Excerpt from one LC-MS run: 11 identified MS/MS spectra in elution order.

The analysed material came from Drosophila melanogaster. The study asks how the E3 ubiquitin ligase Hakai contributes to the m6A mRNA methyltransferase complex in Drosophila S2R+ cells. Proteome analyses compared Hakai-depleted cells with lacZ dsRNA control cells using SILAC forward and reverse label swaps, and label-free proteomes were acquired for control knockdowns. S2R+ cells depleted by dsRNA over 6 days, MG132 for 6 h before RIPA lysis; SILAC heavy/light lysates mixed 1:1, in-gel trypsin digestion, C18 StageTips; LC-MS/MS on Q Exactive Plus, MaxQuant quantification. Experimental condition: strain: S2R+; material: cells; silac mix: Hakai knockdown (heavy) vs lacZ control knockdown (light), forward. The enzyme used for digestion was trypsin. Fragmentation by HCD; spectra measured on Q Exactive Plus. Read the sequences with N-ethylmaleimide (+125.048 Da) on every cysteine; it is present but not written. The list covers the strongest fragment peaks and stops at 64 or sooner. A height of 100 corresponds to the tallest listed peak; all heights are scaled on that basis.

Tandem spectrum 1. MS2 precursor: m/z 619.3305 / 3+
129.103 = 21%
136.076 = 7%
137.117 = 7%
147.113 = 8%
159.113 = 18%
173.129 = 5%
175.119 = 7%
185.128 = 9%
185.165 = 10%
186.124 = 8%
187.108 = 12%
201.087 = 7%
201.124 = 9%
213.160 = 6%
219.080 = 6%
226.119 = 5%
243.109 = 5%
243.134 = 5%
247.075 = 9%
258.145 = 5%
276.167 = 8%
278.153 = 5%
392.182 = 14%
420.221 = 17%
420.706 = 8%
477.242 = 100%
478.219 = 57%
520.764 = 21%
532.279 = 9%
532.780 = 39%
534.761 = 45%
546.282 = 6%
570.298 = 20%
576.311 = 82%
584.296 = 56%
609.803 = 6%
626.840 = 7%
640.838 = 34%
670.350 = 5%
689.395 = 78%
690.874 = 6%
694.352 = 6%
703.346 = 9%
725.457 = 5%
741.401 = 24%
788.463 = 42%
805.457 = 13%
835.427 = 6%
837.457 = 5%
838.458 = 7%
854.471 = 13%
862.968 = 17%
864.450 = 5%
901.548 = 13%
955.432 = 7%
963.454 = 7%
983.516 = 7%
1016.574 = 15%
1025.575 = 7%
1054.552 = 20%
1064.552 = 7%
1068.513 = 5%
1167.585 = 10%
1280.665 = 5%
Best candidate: MDKSQIHDIVLVGGSTR
Est. probability: 99%
Matched intensity: 65%; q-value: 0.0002; Protein's organism: Drosophila melanogaster
What each peak is:
175.12 y1
185.17 IV-CO internal
213.16 IV internal
219.08 a2
247.08 b2
276.17 y2
420.22 y4
420.71 b7++
477.24 y5
478.22 b8++
534.76 b9++
576.31 y6
584.30 b10++
640.84 b11++
689.40 y7
703.35 b6
741.40 y14++
788.46 y8
805.46 y15++
862.97 y16++
901.55 y9
955.43 b8
1016.57 y10
1068.51 b9
1167.59 b10
1280.67 b11

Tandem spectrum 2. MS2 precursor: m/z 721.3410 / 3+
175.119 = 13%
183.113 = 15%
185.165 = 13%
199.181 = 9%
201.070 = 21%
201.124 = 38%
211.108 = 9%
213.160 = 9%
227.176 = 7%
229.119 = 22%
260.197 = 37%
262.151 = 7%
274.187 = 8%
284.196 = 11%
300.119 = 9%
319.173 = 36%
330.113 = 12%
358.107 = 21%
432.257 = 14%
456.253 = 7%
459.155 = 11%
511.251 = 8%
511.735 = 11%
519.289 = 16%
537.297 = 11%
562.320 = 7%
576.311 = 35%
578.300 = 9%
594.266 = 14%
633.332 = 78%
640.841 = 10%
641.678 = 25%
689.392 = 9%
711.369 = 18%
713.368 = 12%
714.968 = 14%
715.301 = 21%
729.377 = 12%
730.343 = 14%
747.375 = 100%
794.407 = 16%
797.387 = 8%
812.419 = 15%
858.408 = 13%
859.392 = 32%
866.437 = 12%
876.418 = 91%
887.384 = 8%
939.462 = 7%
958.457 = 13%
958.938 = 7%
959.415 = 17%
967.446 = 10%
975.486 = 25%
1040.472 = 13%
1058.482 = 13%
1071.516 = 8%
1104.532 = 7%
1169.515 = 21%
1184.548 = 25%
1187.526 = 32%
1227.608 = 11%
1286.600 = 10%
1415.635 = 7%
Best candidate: EVGKDSLTCEVENGGSLGSR
Est. probability: 99%
Matched intensity: 67%; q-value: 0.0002; Protein's organism: Drosophila melanogaster
What each peak is:
175.12 y1
201.12 a2
211.11 b2-H2O
229.12 b2
262.15 y2
319.17 y3
330.11 TC internal
358.11 CE internal
432.26 y4
459.16 TCE internal
511.25 b5-H2O
519.29 y5
576.31 y6
594.27 b10++
633.33 y7
711.37 b7-H2O
729.38 b7
730.34 y8-NH3
747.38 y8
812.42 b8-H2O
858.41 y9-H2O
859.39 y9-NH3
876.42 y9
958.46 y10-NH3
958.94 y18-NH3++
967.45 y18++
975.49 y10
1040.47 b9-H2O
1058.48 b9
1104.53 y11
1169.52 b10-H2O
1187.53 b10
1286.60 b11
1415.64 b12

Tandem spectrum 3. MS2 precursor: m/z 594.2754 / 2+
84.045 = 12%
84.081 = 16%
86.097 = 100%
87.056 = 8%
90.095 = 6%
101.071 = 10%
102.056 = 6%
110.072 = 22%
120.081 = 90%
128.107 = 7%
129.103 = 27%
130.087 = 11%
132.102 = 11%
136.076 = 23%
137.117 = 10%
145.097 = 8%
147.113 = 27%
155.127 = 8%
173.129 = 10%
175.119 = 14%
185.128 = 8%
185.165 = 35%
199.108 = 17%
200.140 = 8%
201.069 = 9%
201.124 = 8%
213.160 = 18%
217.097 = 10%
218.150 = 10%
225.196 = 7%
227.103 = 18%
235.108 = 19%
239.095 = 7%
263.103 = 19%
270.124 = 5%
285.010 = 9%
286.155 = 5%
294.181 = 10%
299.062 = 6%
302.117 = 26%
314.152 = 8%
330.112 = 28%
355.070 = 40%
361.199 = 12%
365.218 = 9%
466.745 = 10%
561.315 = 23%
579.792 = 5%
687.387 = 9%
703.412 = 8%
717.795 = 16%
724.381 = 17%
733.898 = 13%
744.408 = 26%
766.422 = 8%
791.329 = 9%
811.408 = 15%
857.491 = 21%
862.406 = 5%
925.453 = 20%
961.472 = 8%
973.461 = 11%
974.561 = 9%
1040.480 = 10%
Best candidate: FDNSYSIWR
Est. probability: 90%
Matched intensity: 36%; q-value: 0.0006; Protein's organism: Drosophila melanogaster
What each peak is:
86.10 immonium L/I
87.06 immonium N
120.08 immonium F
136.08 immonium Y
175.12 y1
235.11 a2
263.10 b2
361.20 y2
561.32 y4
724.38 y5
811.41 y6
925.45 y7
1040.48 y8

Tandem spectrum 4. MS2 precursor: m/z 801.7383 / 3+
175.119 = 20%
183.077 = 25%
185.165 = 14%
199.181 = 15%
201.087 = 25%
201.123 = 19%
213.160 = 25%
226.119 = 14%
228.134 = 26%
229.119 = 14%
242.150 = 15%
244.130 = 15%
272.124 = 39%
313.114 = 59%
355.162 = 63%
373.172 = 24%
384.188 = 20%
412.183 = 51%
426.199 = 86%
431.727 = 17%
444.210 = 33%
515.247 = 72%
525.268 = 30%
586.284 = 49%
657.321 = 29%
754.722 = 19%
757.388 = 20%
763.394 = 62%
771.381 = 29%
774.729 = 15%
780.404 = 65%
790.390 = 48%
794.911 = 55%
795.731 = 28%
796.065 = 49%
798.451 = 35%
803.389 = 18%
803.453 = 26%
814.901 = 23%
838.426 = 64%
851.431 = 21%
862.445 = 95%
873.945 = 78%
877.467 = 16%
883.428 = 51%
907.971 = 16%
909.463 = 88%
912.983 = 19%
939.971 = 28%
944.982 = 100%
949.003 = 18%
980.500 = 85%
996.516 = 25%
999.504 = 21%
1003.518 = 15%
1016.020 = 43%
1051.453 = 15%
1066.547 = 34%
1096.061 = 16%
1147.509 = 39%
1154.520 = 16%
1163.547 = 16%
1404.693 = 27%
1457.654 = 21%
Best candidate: [Acetyl]-SAATAAAAASGIQSTAGAIPM[Oxidation]RNEK
Est. probability: 90%
Matched intensity: 56%; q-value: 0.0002; Protein's organism: Drosophila melanogaster
What each peak is:
183.08 b2-H2O
201.09 b2
242.15 IQ internal
244.13 a3
272.12 b3
355.16 b4-H2O
373.17 b4
426.20 b5-H2O
444.21 b5
515.25 b6
586.28 b7
657.32 b8
757.39 y14-H2O++
780.40 p-CH4SO+++
790.39 y6
794.91 y15++
795.73 p-H2O+++
796.07 p-NH3+++
838.43 y16++
873.95 y17++
877.47 y18-CH4SO++
909.46 y18++
912.98 y19-CH4SO++
944.98 y19++
980.50 y20++
1016.02 y21++
1066.55 y22++

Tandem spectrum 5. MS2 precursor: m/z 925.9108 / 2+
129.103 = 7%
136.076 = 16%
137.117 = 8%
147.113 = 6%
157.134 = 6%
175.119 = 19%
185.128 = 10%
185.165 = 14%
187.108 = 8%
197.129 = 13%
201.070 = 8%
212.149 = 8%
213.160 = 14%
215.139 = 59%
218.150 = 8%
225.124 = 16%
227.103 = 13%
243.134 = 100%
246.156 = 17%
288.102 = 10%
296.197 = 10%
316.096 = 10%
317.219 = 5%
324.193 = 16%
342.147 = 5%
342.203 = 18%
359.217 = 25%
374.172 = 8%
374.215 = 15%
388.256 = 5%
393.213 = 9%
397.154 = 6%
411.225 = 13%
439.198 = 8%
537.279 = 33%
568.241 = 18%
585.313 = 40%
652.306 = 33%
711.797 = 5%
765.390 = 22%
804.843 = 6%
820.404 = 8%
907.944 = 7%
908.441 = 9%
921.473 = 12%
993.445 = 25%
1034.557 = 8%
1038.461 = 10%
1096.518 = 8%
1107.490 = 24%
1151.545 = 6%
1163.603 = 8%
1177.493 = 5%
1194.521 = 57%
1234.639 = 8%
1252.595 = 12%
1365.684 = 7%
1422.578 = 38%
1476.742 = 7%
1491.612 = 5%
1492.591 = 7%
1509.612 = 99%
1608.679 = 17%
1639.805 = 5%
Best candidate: ELVSCSNCLDYQAR
Est. probability: 99%
Matched intensity: 68%; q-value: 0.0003; Protein's organism: Drosophila melanogaster
What each peak is:
136.08 immonium Y
175.12 y1
185.17 LV-CO internal
187.11 VS internal
213.16 LV internal
215.14 a2
225.12 b2-H2O
243.13 b2
246.16 y2
288.10 SC-CO internal
316.10 SC internal
324.19 b3-H2O
342.15 CL internal
342.20 b3
374.22 y3
411.23 b4-H2O
537.28 y4
652.31 y5
711.80 y10++
765.39 y6
804.84 y12++
993.45 y7
1107.49 y8
1177.49 y9-NH3
1194.52 y9
1422.58 y10
1491.61 y11-H2O
1492.59 y11-NH3
1509.61 y11
1608.68 y12

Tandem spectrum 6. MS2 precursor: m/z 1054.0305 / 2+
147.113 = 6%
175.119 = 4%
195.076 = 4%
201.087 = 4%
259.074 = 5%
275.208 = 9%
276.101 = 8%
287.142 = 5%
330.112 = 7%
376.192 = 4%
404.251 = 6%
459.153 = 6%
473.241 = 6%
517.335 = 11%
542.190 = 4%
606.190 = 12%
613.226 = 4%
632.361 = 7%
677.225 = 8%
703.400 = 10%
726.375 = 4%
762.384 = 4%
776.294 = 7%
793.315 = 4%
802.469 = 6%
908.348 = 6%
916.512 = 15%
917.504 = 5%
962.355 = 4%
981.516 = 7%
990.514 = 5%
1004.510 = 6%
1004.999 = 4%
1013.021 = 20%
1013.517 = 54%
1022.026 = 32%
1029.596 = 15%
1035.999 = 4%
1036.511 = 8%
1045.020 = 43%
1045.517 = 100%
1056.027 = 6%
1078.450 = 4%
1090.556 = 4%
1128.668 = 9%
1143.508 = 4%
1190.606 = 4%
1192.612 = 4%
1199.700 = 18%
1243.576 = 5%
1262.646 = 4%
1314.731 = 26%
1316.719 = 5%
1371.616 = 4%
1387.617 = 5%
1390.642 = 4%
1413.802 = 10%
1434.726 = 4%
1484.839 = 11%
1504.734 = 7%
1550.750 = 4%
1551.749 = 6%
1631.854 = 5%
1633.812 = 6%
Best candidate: QM[Oxidation]AEM[Oxidation]AVDAVLNVADIEKK
Est. probability: 99%
Matched intensity: 65%; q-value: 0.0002
What each peak is:
147.11 y1
201.09 AE internal
259.07 b2-NH3
275.21 y2
276.10 b2
330.11 b3-NH3
404.25 y3
459.15 b4-NH3
517.34 y4
606.19 b5-NH3
632.36 y5
677.23 b6-NH3
703.40 y6
776.29 b7-NH3
793.32 b7
802.47 y7
908.35 b8
916.51 y8
962.36 b9-NH3
1022.03 p-CH4SO++
1029.60 y9
1045.02 p-H2O++
1045.52 p-NH3++
1078.45 b10
1128.67 y10
1199.70 y11
1314.73 y12
1387.62 b13-NH3
1413.80 y13
1484.84 y14
1631.85 y15

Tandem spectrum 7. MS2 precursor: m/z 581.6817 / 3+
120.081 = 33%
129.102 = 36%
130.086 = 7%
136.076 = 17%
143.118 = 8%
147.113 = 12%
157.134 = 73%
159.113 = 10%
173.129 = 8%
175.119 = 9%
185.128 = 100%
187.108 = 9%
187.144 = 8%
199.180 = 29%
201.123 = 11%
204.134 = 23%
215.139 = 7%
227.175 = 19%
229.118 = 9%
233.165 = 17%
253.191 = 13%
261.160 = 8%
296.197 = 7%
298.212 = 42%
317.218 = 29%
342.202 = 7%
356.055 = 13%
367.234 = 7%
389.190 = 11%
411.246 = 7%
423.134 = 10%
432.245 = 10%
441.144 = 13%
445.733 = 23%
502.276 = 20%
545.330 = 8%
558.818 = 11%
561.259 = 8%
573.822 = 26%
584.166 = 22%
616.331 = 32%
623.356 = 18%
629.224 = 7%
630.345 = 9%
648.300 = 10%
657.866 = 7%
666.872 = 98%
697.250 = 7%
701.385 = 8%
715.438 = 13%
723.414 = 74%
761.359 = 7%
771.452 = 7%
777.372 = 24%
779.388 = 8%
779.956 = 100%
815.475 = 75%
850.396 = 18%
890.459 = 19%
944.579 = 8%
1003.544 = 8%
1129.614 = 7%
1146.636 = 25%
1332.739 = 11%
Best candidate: IALLSVSDKTGLLDLGK
Est. probability: 99%
Matched intensity: 67%; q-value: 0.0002; Protein's organism: Drosophila melanogaster
What each peak is:
129.10 y1-H2O
130.09 y1-NH3
147.11 y1
157.13 a2
159.11 y3++
173.13 LS-CO internal
185.13 b2
187.11 y2-NH3
199.18 LL-CO internal
201.12 LS internal
204.13 y2
227.18 LL internal
229.12 LD internal
298.21 b3
317.22 y3
342.20 LLD internal
432.25 y4
545.33 y5
573.82 y11++
623.36 y12++
657.87 y13-H2O++
666.87 y13++
715.44 y7
723.41 y14++
779.96 y15++
815.48 y16++
944.58 y9
1129.61 y11-NH3
1146.64 y11
1332.74 y13

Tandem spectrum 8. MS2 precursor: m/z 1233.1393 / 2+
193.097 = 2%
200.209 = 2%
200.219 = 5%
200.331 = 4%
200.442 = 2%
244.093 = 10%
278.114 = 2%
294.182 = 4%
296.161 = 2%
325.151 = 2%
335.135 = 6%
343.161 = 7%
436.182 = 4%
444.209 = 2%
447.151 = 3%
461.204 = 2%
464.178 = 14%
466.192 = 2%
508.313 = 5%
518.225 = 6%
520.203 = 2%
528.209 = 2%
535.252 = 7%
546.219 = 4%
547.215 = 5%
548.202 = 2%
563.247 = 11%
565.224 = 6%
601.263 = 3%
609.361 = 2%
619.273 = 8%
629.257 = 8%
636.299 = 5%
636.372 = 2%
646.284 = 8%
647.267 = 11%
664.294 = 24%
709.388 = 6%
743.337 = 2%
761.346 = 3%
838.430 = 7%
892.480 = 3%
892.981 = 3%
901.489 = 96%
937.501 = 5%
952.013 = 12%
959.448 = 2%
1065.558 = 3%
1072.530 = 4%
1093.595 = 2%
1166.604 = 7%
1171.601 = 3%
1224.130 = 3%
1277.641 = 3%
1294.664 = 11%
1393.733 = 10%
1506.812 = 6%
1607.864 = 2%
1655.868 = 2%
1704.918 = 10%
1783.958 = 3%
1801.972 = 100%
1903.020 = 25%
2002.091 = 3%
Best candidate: GYNEVTPPTLVQTQVEGGSTLFK
Est. probability: 99%
Matched intensity: 88%; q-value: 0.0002; Protein's organism: Drosophila melanogaster
What each peak is:
193.10 a2
244.09 NE internal
278.11 YN internal
294.18 y2
296.16 TPP internal
325.15 NEV-H2O internal
335.14 b3
343.16 NEV internal
436.18 a4
444.21 NEVT internal
447.15 b4-NH3
464.18 b4
508.31 y4
535.25 a5
546.22 b5-NH3
563.25 b5
636.30 a6
636.37 PPTLVQ internal
646.28 b6-H2O
647.27 b6-NH3
664.29 b6
709.39 y7
743.34 b7-H2O
761.35 b7
838.43 y8
892.48 y17-H2O++
892.98 y17-NH3++
901.49 y17++
937.50 y9
952.01 y18++
959.45 b9
1065.56 y10
1072.53 b10
1166.60 y11
1171.60 b11
1224.13 p-H2O++
1277.64 y12-NH3
1294.66 y12
1393.73 y13
1506.81 y14
1607.86 y15
1704.92 y16
1783.96 y17-H2O
1801.97 y17
1903.02 y18
2002.09 y19

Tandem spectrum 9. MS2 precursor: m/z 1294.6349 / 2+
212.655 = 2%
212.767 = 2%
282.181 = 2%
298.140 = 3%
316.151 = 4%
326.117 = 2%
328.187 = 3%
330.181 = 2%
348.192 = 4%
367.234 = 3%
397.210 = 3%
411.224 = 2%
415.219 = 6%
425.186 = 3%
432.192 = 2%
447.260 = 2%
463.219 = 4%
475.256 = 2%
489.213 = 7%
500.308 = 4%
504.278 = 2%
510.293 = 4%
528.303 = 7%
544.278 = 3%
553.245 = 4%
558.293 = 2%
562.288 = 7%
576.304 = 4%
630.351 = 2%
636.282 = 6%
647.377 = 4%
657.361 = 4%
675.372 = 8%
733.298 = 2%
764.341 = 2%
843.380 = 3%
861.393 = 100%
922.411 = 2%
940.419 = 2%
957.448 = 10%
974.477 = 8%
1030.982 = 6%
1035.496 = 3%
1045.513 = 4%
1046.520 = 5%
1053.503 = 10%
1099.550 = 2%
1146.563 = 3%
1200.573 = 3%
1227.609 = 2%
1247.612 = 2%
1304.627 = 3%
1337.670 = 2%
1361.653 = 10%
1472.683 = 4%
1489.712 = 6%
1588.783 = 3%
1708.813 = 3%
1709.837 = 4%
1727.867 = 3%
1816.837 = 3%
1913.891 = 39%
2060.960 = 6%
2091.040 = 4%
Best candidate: VLDSLFPCVQGGTTAIPGAFGCGK
Est. probability: 99%
Matched intensity: 82%; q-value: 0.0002
What each peak is:
282.18 AIP internal
298.14 LDS-H2O internal
316.15 LDS internal
326.12 PC internal
328.19 b3
330.18 SLF-H2O internal
348.19 SLF internal
397.21 b4-H2O
415.22 b4
425.19 PCV internal
432.19 y3
463.22 DSLF internal
489.21 y4
500.31 a5
510.29 b5-H2O
528.30 b5
553.25 PCVQ internal
636.28 y5
647.38 a6
657.36 b6-H2O
675.37 b6
764.34 y7
861.39 y8
957.45 y18++
974.48 y9
1030.98 y19++
1045.51 y10
1046.52 y10 iso1
1099.55 b9
1146.56 y11
1227.61 b10
1247.61 y12
1304.63 y13
1361.65 y14
1472.68 y15-NH3
1489.71 y15
1588.78 y16
1727.87 b16
1816.84 y17
1913.89 y18
2060.96 y19
Likely interfering peptide: ALLSLPTAIADNAGYDSAQLVSELR (2+, m/z 1294.69): y4 504.28, y12 1337.67, y16 1708.81, y20 2091.04

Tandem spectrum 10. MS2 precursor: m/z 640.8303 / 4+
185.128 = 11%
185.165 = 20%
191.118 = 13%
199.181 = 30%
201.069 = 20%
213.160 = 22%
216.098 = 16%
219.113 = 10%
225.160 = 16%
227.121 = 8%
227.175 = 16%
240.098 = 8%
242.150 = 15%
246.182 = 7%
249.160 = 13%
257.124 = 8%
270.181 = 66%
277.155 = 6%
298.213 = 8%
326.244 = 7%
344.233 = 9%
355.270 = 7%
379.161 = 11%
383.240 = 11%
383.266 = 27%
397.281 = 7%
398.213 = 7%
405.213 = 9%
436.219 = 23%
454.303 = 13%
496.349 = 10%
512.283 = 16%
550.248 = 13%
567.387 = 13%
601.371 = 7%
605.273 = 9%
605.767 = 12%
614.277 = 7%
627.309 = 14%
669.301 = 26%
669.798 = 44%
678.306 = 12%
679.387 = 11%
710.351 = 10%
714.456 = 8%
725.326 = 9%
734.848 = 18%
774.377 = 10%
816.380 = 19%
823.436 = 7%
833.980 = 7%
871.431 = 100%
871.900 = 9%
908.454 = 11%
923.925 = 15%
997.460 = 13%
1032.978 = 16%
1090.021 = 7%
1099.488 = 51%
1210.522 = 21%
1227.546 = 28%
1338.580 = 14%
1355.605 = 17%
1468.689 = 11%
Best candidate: GLVLIAFSQYLQQCPFDEHVK
Est. probability: 99%
Matched intensity: 86%; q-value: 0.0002; Protein's organism: Bos taurus
What each peak is:
185.13 IA internal
185.17 LV-CO internal
191.12 AF-CO internal
199.18 LI-CO internal
213.16 LV internal
216.10 SQ internal
219.11 AF internal
227.18 LI internal
242.15 LQ internal
246.18 y2
249.16 YL-CO internal
257.12 QQ internal
270.18 b3
277.16 YL internal
298.21 LIA internal
326.24 LVL internal
355.27 a4
379.16 SQY internal
383.24 y3
383.27 b4
397.28 VLIA internal
405.21 QYL internal
436.22 y7++
496.35 b5
512.28 y4
550.25 y8++
567.39 b6
605.27 y9-H2O++
605.77 y9-NH3++
614.28 y9++
627.31 y5
669.30 y10-H2O++
669.80 y10-NH3++
678.31 y10++
714.46 b7
725.33 PFDEHV internal
734.85 y11++
774.38 y6
816.38 y12++
871.43 y7
871.90 y13-NH3++
923.93 y14++
997.46 y15++
1032.98 y16++
1099.49 y8
1210.52 y9-NH3
1227.55 y9
1338.58 y10-NH3
1355.61 y10
1468.69 y11

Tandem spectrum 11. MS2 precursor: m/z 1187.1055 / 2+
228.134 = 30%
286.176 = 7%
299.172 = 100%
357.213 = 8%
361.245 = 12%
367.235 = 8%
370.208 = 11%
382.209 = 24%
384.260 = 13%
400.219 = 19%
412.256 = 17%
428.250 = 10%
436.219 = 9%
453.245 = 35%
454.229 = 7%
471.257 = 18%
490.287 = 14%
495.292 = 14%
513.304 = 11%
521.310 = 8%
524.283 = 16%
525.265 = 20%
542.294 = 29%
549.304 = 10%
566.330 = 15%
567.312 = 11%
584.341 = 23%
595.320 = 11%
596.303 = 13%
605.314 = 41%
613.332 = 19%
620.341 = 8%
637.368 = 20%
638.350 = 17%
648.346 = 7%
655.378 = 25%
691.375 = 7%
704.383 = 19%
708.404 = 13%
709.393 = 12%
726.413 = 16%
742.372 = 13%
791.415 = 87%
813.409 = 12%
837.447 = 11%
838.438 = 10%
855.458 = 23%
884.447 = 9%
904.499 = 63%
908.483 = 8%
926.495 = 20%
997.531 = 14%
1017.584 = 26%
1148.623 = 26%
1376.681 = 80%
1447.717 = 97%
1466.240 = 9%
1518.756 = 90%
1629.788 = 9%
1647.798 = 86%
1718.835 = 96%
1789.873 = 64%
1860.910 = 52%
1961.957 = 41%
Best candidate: INALTAAAEAACMILSVDETIK
Est. probability: 99%
Matched intensity: 81%; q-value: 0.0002; Protein's organism: Drosophila melanogaster
What each peak is:
228.13 b2
286.18 ALT internal
299.17 b3
357.21 ALTA internal
361.25 y3
384.26 a4
400.22 NALT internal
412.26 b4
490.29 y4
495.29 b5-H2O
513.30 b5
566.33 b6-H2O
567.31 b6-NH3
584.34 b6
605.31 y5
637.37 b7-H2O
638.35 b7-NH3
655.38 b7
704.38 y6
708.40 b8-H2O
709.39 b8-NH3
726.41 b8
791.42 y7
837.45 b9-H2O
838.44 b9-NH3
855.46 b9
904.50 y8
908.48 b10-H2O
926.50 b10
997.53 b11
1017.58 y9
1148.62 y10
1376.68 y11
1447.72 y12
1518.76 y13
1629.79 y14-H2O
1647.80 y14
1718.84 y15
1789.87 y16
1860.91 y17
1961.96 y18